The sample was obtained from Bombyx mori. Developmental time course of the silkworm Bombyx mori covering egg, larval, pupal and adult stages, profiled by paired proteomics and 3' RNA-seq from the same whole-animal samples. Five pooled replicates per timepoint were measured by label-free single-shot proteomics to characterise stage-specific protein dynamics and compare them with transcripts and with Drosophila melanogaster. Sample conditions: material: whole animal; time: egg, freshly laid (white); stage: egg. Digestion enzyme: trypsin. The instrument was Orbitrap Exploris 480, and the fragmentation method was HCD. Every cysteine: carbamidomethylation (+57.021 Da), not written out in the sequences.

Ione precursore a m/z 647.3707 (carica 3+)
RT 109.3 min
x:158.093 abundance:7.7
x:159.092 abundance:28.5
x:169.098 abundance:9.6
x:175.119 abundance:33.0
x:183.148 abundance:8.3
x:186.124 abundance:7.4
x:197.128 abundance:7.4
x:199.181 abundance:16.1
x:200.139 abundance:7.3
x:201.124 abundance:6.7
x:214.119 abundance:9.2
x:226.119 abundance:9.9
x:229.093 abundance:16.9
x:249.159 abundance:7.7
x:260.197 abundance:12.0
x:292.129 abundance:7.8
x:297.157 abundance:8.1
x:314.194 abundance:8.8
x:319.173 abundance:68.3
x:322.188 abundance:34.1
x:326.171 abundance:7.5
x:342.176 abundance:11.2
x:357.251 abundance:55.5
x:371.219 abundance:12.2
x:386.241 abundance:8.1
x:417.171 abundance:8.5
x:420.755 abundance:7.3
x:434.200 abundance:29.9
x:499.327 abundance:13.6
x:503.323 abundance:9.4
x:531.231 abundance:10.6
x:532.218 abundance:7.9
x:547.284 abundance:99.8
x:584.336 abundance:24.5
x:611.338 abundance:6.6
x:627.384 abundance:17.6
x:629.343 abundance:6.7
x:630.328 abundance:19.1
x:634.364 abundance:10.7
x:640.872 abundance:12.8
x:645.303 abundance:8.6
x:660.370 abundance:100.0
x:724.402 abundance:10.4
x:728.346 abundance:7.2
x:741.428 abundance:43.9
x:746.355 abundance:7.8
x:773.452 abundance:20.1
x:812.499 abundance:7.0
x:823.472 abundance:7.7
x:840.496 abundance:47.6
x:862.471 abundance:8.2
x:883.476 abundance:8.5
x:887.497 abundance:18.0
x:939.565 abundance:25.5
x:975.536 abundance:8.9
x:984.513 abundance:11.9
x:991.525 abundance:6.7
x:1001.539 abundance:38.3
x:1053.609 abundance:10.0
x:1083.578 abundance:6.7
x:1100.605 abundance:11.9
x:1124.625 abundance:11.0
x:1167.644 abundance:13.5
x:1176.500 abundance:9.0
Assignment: KGSIIQNVVNNLIIDGSR
Confidence: very strong, 99%
Next best: n/a
Mods: none; Elemental formula: C83H146N26O27; Precursor error: +2.7 ppm; Share of listed intensity explained: 67%; Bonds covered: 14 of 17; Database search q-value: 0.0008; Protein: Low molecular mass lipoprotein PBMHPC-21 (P09337); Residues: 61-78; Neutral mass: 1939.090 Da
Peak labels:
x:158.093 abundance:7.7 ann:y1-NH3
x:159.092 abundance:28.5 ann:unassigned
x:169.098 abundance:9.6 ann:b2-NH3
x:175.119 abundance:33.0 ann:y1
x:183.148 abundance:8.3 ann:unassigned
x:186.124 abundance:7.4 ann:b2
x:197.128 abundance:7.4 ann:unassigned
x:199.181 abundance:16.1 ann:unassigned
x:200.139 abundance:7.3 ann:unassigned
x:201.124 abundance:6.7 ann:SI internal
x:214.119 abundance:9.2 ann:NV internal
x:226.119 abundance:9.9 ann:unassigned
x:229.093 abundance:16.9 ann:NN internal
x:249.159 abundance:7.7 ann:unassigned
x:260.197 abundance:12.0 ann:unassigned
x:292.129 abundance:7.8 ann:unassigned
x:297.157 abundance:8.1 ann:unassigned
x:314.194 abundance:8.8 ann:b6++
x:319.173 abundance:68.3 ann:y3
x:322.188 abundance:34.1 ann:unassigned
x:326.171 abundance:7.5 ann:unassigned
x:342.176 abundance:11.2 ann:QNV internal
x:357.251 abundance:55.5 ann:unassigned
x:371.219 abundance:12.2 ann:b7++
x:386.241 abundance:8.1 ann:b4
x:417.171 abundance:8.5 ann:y4-NH3
x:420.755 abundance:7.3 ann:b8++
x:434.200 abundance:29.9 ann:y4
x:499.327 abundance:13.6 ann:b5
x:503.323 abundance:9.4 ann:unassigned
x:531.231 abundance:10.6 ann:unassigned
x:532.218 abundance:7.9 ann:unassigned
x:547.284 abundance:99.8 ann:y5
x:584.336 abundance:24.5 ann:unassigned
x:611.338 abundance:6.6 ann:unassigned
x:627.384 abundance:17.6 ann:b6
x:629.343 abundance:6.7 ann:unassigned
x:630.328 abundance:19.1 ann:unassigned
x:634.364 abundance:10.7 ann:unassigned
x:640.872 abundance:12.8 ann:b12++
x:645.303 abundance:8.6 ann:unassigned
x:660.370 abundance:100.0 ann:y6
x:724.402 abundance:10.4 ann:b7-NH3
x:728.346 abundance:7.2 ann:unassigned
x:741.428 abundance:43.9 ann:b7
x:746.355 abundance:7.8 ann:unassigned
x:773.452 abundance:20.1 ann:y7
x:812.499 abundance:7.0 ann:a8
x:823.472 abundance:7.7 ann:b8-NH3
x:840.496 abundance:47.6 ann:b8
x:862.471 abundance:8.2 ann:unassigned
x:883.476 abundance:8.5 ann:unassigned
x:887.497 abundance:18.0 ann:y8
x:939.565 abundance:25.5 ann:b9
x:975.536 abundance:8.9 ann:unassigned
x:984.513 abundance:11.9 ann:y9-NH3
x:991.525 abundance:6.7 ann:unassigned
x:1001.539 abundance:38.3 ann:y9
x:1053.609 abundance:10.0 ann:b10
x:1083.578 abundance:6.7 ann:y10-NH3
x:1100.605 abundance:11.9 ann:y10
x:1124.625 abundance:11.0 ann:unassigned
x:1167.644 abundance:13.5 ann:b11
x:1176.500 abundance:9.0 ann:unassigned